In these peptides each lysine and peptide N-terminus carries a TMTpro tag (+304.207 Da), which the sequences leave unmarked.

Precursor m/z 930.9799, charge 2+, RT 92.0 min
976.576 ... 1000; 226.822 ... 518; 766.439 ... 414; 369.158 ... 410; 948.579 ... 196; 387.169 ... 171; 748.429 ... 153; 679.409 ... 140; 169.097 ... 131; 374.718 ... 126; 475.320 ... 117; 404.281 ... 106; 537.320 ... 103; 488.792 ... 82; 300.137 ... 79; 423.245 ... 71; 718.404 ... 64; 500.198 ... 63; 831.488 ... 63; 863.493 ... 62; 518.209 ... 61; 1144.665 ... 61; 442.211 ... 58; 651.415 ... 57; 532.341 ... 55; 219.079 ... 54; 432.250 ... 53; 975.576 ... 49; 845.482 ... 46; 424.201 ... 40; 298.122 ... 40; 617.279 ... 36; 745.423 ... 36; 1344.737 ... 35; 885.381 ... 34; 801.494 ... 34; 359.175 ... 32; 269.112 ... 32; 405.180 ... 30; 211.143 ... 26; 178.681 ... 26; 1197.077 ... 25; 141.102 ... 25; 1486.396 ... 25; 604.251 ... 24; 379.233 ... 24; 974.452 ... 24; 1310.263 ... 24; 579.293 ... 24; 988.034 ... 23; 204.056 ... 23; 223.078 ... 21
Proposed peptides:
#1 VAGFSPIPAMSMVSY, 0.99
Molecular formula: C79[13C]7H134N16[15N]2O23S2 | Theoretical neutral mass: 1859.9486 Da | Error: -1.8 ppm | Share of listed intensity explained: 60% | Backbone bonds with an ion: 9 of 14 | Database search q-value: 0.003 | Stretches of unproven order: P8-A9, M10-V13, S14-Y15
Matched peaks:
976.576 ... 1000 "b7"; 226.822 ... 518 "none"; 766.439 ... 414 "b5"; 369.158 ... 410 "none"; 948.579 ... 196 "a7"; 387.169 ... 171 "PAMS internal"; 748.429 ... 153 "b5-H2O"; 679.409 ... 140 "b4"; 169.097 ... 131 "PA internal"; 374.718 ... 126 "none"; 475.320 ... 117 "b2"; 404.281 ... 106 "b1"; 537.320 ... 103 "none"; 488.792 ... 82 "none"; 300.137 ... 79 "PAM internal"; 423.245 ... 71 "none"; 718.404 ... 64 "none"; 500.198 ... 63 "none"; 831.488 ... 63 "none"; 863.493 ... 62 "b6"; 518.209 ... 61 "PAMSM internal"; 1144.665 ... 61 "b9"; 442.211 ... 58 "none"; 651.415 ... 57 "a4"; 532.341 ... 55 "b3"; 219.079 ... 54 "MS internal"; 432.250 ... 53 "none"; 975.576 ... 49 "none"; 845.482 ... 46 "b6-H2O"; 424.201 ... 40 "none"; 298.122 ... 40 "none"; 617.279 ... 36 "PAMSMV internal"; 745.423 ... 36 "none"; 1344.737 ... 35 "b11-H2O"; 885.381 ... 34 "y8"; 801.494 ... 34 "none"; 359.175 ... 32 "none"; 269.112 ... 32 "y2"; 405.180 ... 30 "SMVS internal"; 211.143 ... 26 "PI internal"; 178.681 ... 26 "none"; 1197.077 ... 25 "none"; 141.102 ... 25 "PA-CO internal"; 1486.396 ... 25 "none"; 604.251 ... 24 "none"; 379.233 ... 24 "PIPA internal"; 974.452 ... 24 "none"; 1310.263 ... 24 "none"; 579.293 ... 24 "none"; 988.034 ... 23 "none"; 204.056 ... 23 "none"; 223.078 ... 21 "none"

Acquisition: Digested with trypsin. Spectra from Orbitrap Fusion Lumos.